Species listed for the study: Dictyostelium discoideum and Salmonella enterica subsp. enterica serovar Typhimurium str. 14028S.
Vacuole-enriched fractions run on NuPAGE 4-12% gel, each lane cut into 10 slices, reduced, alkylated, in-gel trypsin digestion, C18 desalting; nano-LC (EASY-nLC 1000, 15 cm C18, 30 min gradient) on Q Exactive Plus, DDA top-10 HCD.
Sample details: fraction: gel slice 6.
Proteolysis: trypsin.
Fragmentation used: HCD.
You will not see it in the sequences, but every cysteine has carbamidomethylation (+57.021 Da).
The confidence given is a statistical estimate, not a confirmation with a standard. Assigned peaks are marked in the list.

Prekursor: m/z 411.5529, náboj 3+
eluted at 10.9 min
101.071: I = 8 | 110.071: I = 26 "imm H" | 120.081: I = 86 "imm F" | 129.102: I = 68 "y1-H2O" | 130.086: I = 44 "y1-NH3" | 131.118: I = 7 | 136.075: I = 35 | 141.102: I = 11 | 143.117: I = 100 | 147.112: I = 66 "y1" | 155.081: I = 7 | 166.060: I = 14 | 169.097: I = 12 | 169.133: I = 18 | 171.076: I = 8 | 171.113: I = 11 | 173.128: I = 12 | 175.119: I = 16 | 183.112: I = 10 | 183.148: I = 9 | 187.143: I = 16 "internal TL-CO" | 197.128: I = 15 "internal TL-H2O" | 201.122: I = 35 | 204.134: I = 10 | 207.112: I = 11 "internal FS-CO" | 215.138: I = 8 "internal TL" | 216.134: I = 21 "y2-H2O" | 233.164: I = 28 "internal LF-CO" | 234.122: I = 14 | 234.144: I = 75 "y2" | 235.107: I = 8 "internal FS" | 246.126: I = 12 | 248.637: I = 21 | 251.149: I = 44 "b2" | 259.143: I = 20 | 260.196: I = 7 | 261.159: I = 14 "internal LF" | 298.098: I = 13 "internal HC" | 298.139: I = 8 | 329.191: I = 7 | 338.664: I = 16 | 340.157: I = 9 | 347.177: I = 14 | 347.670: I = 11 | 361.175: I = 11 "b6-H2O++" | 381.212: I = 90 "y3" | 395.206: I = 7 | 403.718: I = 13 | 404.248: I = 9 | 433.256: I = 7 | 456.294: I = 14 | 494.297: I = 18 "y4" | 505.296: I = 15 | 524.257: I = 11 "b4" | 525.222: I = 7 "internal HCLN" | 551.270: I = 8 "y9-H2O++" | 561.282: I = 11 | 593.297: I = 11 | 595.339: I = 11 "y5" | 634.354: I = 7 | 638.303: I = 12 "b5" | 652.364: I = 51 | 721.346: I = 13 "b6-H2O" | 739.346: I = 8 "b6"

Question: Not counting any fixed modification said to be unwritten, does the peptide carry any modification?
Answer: No reportable modification.

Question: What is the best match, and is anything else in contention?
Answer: IHCLNTLFSK (high, 99%)